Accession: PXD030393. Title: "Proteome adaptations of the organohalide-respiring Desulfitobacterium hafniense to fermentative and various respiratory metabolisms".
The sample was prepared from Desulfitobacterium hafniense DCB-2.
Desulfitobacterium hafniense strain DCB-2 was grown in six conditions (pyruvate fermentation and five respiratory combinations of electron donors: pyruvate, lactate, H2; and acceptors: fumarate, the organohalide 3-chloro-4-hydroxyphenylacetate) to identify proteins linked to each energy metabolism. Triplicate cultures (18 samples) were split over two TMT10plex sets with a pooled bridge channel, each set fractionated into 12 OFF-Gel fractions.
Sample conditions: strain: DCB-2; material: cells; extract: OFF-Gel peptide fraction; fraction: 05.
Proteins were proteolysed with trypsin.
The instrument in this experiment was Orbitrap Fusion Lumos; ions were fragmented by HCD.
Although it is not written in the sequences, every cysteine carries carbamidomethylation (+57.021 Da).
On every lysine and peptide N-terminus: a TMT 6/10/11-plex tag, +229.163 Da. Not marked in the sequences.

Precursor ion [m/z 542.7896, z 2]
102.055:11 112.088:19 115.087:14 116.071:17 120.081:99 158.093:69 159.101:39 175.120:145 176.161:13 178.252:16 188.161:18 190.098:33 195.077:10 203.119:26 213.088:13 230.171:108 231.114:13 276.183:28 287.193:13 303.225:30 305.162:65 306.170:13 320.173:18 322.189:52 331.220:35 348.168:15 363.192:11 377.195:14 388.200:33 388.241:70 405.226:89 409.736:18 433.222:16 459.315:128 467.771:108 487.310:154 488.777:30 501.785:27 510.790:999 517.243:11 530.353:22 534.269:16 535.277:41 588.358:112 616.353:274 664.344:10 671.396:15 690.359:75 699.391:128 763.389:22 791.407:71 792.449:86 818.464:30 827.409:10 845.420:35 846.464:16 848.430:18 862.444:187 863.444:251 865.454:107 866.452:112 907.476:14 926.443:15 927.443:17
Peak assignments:
mz,ion
175.12,y1
322.19,y2
331.22,b1
388.24,b2
487.31,b3
616.35,b4
763.39,b5
158.09,y1-17
305.16,y2-17
405.23,y3-64
534.27,y4-64
690.36,y6-64
699.39,b5-64
846.46,b6-64
303.23,a1
459.32,a3
588.36,a4
510.79,prec-64^2
102.06,immonium E
112.09,immonium R-17
120.08,immonium F
230.17,tag ion
Sequence: TGVEM[Oxidation]FR 99%
PTMs: oxidation on M5
Calculated monoisotopic mass: 1083.5586 Da
Precursor error: +5.6 ppm
Intensity explained: 63%
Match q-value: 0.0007
Protein match: Elongation factor Tu (tuf, B8G1W4)
Protein positions: 263-269
Protein's organism: Desulfitobacterium hafniense
Observed mass: 1083.565 Da
Cleavage: one end was not made by the enzyme
Residues the ladder does not order: none